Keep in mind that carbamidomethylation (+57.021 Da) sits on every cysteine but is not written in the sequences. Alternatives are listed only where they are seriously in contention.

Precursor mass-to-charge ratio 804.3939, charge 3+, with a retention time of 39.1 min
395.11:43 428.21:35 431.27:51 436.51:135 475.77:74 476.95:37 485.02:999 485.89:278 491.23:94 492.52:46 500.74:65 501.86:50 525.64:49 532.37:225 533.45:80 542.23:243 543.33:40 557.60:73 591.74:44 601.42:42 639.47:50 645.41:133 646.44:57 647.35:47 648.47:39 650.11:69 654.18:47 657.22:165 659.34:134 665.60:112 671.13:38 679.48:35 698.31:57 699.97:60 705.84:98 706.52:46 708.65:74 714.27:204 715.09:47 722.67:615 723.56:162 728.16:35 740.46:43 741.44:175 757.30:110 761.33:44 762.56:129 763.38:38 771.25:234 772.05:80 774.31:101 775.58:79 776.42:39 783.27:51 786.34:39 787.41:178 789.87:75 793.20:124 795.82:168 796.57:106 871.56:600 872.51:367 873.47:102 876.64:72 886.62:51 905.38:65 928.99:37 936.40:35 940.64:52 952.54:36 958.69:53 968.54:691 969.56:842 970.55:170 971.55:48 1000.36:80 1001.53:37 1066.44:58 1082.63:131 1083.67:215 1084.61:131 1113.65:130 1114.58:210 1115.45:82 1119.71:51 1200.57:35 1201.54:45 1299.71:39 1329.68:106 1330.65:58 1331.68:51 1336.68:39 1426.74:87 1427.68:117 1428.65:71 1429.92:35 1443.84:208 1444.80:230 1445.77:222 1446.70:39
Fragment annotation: 431.27 = y4+, 436.51 = y8++, 485.02 = y9++, 491.23 = b4+, 500.74 = b9++, 532.37 = y5+, 533.45 = y5+ M+1, 645.41 = y6+, 646.44 = y6+ M+1, 659.34 = b6+, 665.60 = b12++, 722.67 = b13++, 771.25 = b14++, 871.56 = y8+, 872.51 = y8+ M+1, 940.64 = b17++, 968.54 = y9+, 1000.36 = b9+, 1001.53 = b9+ M+1, 1082.63 = y10+, 1083.67 = b20++, 1113.65 = b10+, 1200.57 = b11+, 1329.68 = b12+, 1330.65 = b12+ M+1, 1443.84 = b13+, 1444.80 = b13+ M+1
Suggested sequence: NYGRPAPEDISENPPELTNAAR - confident
Calculated mass: 2410.1513 Da
Mass error: +3.5 ppm
Share of listed intensity explained: 47%
Bonds covered: 12 of 21
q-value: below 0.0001
Neutral mass: 2410.160 Da

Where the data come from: The sample comes from Cutibacterium granulosum DSM 20700. Cleaved with trypsin. Mass spectrometer Orbitrap Fusion Lumos, fragmentation CID. Fragments were measured at unit resolution, so match them within 0.5 m/z.